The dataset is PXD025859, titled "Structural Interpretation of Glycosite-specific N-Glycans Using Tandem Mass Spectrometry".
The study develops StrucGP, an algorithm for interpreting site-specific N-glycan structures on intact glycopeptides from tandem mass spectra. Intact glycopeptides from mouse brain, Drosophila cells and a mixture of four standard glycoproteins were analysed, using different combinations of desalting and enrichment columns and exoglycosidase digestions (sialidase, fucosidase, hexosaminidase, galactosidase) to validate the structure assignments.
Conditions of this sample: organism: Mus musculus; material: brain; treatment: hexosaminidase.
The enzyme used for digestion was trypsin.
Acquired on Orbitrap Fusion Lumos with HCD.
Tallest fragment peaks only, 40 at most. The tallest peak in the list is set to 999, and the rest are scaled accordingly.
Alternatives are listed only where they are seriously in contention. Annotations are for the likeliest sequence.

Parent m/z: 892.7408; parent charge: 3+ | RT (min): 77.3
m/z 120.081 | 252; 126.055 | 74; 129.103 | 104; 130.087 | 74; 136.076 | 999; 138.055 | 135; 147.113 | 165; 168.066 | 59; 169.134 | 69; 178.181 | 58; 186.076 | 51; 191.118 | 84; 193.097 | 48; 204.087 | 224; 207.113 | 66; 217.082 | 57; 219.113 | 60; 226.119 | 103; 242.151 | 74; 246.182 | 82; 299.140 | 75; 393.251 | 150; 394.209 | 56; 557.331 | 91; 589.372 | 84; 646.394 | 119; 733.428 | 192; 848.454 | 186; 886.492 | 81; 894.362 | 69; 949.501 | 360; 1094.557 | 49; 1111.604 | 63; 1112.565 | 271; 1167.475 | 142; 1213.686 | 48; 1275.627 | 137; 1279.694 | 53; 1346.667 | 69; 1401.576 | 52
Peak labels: 136.076 = imm Y, 949.501 = y9, 1112.565 = y10, 120.081 = imm F, 733.428 = y7, 848.454 = y8, 147.113 = y1, 393.251 = y3, 1167.475 = b13, 1275.627 = y11, 646.394 = y6, 129.103 = y1-H2O, 589.372 = y5, 191.118 = a2, 246.182 = y2, 130.087 = y1-NH3, 1346.667 = y12, 219.113 = b2, 217.082 = int. SE, 1401.576 = b15, 1094.557 = y10-H2O
First choice: AFGSSGGGC(+57.02)ISEGYAYYTDSGPVFVK
Assignment confidence: near certain
Modified residues: carbamidomethylation on C9 | Elemental formula: C120H170N28O40S | Theoretical neutral mass: 2675.1850 Da | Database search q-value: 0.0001 | Organism: Mus musculus | Precursor neutral mass: 2675.201 Da | Residues whose order the peaks leave open: A1-F2, G3-G13, P22-V23